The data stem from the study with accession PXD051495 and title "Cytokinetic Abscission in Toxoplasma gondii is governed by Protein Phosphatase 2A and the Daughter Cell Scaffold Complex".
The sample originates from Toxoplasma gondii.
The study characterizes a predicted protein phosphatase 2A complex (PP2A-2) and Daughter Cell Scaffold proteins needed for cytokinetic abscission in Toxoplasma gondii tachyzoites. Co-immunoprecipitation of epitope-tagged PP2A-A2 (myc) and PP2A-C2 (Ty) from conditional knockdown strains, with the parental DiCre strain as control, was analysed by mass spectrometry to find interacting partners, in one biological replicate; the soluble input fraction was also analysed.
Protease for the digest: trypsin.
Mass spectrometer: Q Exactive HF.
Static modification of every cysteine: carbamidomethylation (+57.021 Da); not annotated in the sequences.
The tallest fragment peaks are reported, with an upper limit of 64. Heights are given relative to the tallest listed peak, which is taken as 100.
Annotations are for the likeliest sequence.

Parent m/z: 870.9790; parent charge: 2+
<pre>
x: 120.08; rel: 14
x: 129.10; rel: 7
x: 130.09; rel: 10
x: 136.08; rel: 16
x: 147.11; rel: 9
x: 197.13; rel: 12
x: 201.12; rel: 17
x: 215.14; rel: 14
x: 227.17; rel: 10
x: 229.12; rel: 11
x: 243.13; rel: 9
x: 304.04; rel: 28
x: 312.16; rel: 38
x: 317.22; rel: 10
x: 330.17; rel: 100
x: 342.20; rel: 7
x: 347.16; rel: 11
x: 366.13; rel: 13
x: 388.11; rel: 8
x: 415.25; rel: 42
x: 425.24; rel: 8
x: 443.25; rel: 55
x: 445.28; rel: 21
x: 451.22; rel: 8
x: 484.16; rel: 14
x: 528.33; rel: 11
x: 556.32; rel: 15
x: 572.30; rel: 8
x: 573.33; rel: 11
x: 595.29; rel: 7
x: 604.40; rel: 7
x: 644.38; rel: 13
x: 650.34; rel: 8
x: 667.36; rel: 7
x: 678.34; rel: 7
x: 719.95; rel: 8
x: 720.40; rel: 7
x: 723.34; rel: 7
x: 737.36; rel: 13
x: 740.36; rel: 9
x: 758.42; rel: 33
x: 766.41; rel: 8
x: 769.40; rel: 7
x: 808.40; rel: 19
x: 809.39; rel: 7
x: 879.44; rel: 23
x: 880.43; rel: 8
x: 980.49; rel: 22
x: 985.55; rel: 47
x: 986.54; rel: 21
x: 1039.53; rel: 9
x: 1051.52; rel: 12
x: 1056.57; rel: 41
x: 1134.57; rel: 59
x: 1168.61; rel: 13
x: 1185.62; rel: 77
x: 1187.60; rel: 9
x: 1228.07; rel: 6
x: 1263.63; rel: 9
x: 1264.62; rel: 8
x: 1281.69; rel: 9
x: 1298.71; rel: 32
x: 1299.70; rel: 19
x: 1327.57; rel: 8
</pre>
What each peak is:
* 147.11 = y1 +K
* 317.22 = y3 +AV
* 445.28 = y5 +GA
* 573.33 = y6 +Q
* 644.38 = y7 +A
* 758.42 = y8 +N
* 985.55 = y10 +NL
* 1056.57 = y11 +A
* 1185.62 = y12 +E
* 1298.71 = y13 +I
* 215.14 = b2 +LT
* 330.17 = b3 +D
* 443.25 = b4 +L
* 129.10 = y1-H2O
* 130.09 = y1-NH3
* 1281.69 = y13-NH3
* 197.13 = b2-H2O
* 312.16 = b3-H2O
* 425.24 = b4-H2O
* 667.36 = b6-H2O
* 415.25 = a4
* 201.12 = DL-CO internal
* 227.17 = LI internal
* 229.12 = DL internal
* 243.13 = IE internal
* 342.20 = DLI internal
Sequence: LTDLIEANLNAQGAAVK
Confidence: firm
Modified residues: none | Chemical formula: C75H129N21O26 | Monoisotopic mass: 1739.9418 Da | Matched intensity: 57% | Bond coverage: 12 of 16 | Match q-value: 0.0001 | From protein: Phosphorylase family protein (TGME49_310640, A0A125YRW4) | Species: Toxoplasma gondii | Order not fixed by the main ion series: L1-T2, N8-L9, G13-A14, A15-V16